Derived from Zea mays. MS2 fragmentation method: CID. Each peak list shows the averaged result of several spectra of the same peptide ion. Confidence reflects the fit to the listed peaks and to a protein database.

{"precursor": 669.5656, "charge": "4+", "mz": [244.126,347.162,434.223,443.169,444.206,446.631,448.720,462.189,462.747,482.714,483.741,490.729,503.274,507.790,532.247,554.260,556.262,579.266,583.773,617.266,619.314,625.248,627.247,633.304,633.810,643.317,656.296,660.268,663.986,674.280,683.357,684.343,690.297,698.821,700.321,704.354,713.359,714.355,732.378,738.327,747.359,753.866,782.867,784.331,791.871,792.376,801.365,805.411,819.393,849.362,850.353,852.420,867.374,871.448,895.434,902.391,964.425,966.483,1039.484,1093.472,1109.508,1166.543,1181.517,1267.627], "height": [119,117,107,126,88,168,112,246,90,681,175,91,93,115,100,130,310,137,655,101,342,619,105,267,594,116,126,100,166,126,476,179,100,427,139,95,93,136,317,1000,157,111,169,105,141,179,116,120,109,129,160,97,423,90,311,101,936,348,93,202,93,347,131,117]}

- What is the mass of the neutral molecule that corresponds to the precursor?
  2674.233 Da, from (m/z − 1.00728) × 4.

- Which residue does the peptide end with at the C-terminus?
  The residue is arginine (R).

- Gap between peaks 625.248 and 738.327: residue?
  It works out to 113.079, which fits leucine or isoleucine (L/I) (residue mass 113.084).

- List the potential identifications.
    SVHHASLYVDGVMVSEPELYDDGR, probability 99%

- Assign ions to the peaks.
  347.162 [y3], 443.169 [internal SEPE], 462.189 [y4], 482.714 [y8++], 532.247 [b5], 583.773 [b11++], 625.248 [y5], 633.304 [b12++], 684.343 [b19+++], 698.821 [b13++], 714.355 [b7-H2O], 732.378 [b7], 738.327 [y6], 782.867 [b15-H2O++], 791.871 [b15++], 792.376 [b15++ M+1], 849.362 [y7-H2O], 850.353 [y7-NH3], 867.374 [y7], 895.434 [b8], 964.425 [y8], 1093.472 [y9], 1109.508 [b10], 1166.543 [b11]

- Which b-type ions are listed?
  b5, b7, b8, b10, b11, b12, b13, b15 and b19.

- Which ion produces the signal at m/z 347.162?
  m/z 347.162 is assigned as y3, that is, the last 3 residues (DGR), charge 1+.